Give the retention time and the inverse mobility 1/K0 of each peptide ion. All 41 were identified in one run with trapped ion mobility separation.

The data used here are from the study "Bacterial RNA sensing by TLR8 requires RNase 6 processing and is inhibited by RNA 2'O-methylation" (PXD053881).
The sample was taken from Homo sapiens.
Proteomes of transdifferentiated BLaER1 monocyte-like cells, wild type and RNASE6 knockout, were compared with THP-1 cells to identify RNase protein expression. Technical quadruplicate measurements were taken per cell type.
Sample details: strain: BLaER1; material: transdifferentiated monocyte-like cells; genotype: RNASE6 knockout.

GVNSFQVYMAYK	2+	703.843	62.0	0.962
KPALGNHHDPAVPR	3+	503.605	7.2	0.740
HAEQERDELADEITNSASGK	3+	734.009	33.6	0.882
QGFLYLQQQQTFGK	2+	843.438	65.3	1.059
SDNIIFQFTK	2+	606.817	69.6	0.902
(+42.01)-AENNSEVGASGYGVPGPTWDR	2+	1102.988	59.8	1.177
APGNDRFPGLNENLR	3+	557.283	42.2	0.792
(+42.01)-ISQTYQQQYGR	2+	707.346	27.7	0.961
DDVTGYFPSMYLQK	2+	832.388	77.2	1.035
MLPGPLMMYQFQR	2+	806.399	81.8	1.046
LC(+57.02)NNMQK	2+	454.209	5.8	0.784
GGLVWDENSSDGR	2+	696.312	37.9	0.949
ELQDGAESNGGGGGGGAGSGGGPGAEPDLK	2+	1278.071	28.8	1.247
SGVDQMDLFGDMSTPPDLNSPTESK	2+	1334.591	81.9	1.321
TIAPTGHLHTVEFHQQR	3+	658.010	23.4	0.922
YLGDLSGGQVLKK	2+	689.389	37.5	1.043
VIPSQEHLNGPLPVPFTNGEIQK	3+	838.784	69.5	0.937
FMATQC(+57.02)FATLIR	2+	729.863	75.3	0.980
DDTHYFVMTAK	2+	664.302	38.2	0.970
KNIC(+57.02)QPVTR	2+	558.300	6.9	0.880
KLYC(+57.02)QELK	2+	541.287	10.8	0.887
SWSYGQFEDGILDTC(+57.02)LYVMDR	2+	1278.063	89.5	1.307
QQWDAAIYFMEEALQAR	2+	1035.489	94.1	1.188
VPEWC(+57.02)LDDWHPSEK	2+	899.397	62.6	1.088
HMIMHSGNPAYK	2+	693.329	13.1	0.957
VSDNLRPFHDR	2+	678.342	13.7	0.957
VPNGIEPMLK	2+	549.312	43.9	0.878
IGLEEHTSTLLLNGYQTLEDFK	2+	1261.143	85.1	1.333
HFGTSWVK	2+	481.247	21.2	0.836
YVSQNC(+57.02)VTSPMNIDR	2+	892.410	42.7	1.062
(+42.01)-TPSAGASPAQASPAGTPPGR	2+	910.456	35.9	1.100
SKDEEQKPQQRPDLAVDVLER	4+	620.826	37.6	0.850
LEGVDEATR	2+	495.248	14.4	0.812
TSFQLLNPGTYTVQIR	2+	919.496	80.8	1.145
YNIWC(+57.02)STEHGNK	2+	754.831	25.0	0.994
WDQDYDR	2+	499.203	15.1	0.825
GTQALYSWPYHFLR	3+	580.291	75.9	0.839
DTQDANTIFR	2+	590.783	32.9	0.893
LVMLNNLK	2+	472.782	45.8	0.818
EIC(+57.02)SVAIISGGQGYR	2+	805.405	54.2	1.023
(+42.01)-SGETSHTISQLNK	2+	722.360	54.2	0.996